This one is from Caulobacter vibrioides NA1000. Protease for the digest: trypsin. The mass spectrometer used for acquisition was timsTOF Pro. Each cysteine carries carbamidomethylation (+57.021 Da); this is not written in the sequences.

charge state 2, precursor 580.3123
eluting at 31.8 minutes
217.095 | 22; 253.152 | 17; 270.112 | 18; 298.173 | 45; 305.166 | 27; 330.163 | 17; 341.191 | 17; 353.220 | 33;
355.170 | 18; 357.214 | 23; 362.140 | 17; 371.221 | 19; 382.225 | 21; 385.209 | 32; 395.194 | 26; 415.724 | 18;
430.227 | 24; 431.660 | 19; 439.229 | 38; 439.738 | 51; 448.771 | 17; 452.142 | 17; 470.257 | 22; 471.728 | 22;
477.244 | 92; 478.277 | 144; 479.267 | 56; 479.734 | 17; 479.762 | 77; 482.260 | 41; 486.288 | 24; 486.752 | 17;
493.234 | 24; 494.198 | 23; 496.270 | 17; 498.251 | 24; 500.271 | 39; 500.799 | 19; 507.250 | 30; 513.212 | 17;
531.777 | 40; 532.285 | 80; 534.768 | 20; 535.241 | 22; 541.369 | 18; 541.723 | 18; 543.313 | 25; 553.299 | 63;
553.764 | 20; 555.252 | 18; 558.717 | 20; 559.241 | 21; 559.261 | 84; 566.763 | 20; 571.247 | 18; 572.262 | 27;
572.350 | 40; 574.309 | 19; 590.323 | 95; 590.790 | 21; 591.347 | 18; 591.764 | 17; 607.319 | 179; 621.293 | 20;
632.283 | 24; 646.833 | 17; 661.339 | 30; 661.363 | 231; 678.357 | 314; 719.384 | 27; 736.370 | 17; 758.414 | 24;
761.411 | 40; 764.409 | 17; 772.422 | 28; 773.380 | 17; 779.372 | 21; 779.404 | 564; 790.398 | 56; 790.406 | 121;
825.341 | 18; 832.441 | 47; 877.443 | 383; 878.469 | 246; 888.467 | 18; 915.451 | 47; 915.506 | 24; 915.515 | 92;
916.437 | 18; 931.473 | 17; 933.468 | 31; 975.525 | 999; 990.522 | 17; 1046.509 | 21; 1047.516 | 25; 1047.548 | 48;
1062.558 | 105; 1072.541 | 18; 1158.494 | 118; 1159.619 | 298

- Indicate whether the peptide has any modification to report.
  No, there is none to report.

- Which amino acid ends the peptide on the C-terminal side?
  Arginine, written R.

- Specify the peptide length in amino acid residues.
  11 residues long.

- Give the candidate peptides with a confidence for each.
  PSPVTAEGVFR
Match probability: 99%
Other contenders: none in contention

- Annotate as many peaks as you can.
  int(SPVT) 385.209, y8 2+ 439.738, y4 478.277, b5 482.260, y10 2+ 531.777, b6 553.299, y5 607.319, y6 678.357, y7 779.404, y8 878.469, y9 975.525, y10 1062.558

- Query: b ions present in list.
  b5 and b6.

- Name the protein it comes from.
  Glutamate dehydrogenase/leucine dehydrogenase (CCNA_02164, A0A0H3CBC2), residues 146 to 156.

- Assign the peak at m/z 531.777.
  The peak at m/z 531.777 is the ion y10 2+, which here means the last 10 residues (SPVTAEGVFR), charge 2+.